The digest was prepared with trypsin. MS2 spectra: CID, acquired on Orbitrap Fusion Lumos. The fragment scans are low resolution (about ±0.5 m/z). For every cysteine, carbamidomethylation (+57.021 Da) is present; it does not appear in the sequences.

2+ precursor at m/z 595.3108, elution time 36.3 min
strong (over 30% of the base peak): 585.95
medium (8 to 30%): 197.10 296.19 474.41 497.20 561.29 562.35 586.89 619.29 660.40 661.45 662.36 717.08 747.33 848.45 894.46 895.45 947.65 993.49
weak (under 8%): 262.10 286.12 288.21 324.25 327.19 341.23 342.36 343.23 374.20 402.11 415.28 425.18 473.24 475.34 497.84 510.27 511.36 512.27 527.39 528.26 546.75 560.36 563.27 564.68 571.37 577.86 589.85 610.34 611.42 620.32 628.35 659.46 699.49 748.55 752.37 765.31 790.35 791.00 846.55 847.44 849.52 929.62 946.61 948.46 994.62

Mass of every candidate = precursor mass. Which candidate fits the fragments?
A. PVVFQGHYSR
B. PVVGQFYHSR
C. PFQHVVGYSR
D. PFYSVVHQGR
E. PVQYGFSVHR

A = PVVFQGHYSR.

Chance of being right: 99%
Matched peaks: b2 197.10 | y2 262.10 | b3 296.19 | a4 415.28 | y8^2+ 497.20 | y9^2+ 546.75 | y4 562.35 | y4 iso1 563.27 | b5 571.37 | precursor-H2O^2+ 585.95 | b6-H2O 610.34 | y5 619.29 | y5 iso1 620.32 | b6 628.35 | y6 747.33 | b7 765.31 | y7 894.46 | y7 iso1 895.45 | y8 993.49 | y8 iso1 994.62